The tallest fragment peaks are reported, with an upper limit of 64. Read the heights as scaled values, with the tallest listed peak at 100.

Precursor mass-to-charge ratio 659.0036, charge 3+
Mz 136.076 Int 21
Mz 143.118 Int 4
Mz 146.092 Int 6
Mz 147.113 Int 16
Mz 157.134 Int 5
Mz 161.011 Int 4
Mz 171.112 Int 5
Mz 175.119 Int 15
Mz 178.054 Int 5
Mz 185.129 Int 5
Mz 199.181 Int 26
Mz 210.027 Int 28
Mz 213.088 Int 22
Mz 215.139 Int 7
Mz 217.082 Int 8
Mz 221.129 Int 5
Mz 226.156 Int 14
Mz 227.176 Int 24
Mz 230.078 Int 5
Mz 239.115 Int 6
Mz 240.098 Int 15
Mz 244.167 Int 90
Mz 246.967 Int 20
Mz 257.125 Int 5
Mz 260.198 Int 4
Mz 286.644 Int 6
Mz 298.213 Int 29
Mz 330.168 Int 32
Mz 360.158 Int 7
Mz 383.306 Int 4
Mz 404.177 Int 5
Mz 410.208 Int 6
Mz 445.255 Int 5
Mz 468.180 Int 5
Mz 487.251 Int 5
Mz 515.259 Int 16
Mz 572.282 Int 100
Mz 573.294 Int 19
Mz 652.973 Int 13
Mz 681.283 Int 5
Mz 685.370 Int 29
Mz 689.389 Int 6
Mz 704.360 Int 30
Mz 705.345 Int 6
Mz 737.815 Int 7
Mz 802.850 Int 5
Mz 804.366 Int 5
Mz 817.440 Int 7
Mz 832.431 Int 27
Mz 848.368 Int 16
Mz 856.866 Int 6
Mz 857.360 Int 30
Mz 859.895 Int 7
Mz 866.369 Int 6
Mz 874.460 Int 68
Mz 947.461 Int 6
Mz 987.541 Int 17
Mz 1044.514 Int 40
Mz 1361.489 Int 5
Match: LLALYDNQPDFIGPNER
Match confidence: confident, 99%
Chemical formula: C89H135N23O28 | Monoisotopic mass: 1973.9847 Da | Precursor mass error: +2.2 ppm | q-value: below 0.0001 | Neutral mass: 1973.989 Da | Residues whose order the peaks leave open: L4-D6, N7-Q8, P14-E16
Marked peaks: 136.076 (immonium Y), 175.119 (y1), 199.181 (a2), 227.176 (b2), 286.644 (y5^2), 298.213 (b3), 360.158 (int. PDF), 515.259 (y4), 572.282 (y5), 685.370 (y6), 689.389 (b6), 832.431 (y7), 947.461 (y8), 1044.514 (y9)

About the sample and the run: Peptides were produced with trypsin as the protease. Instrument of acquisition: Q Exactive.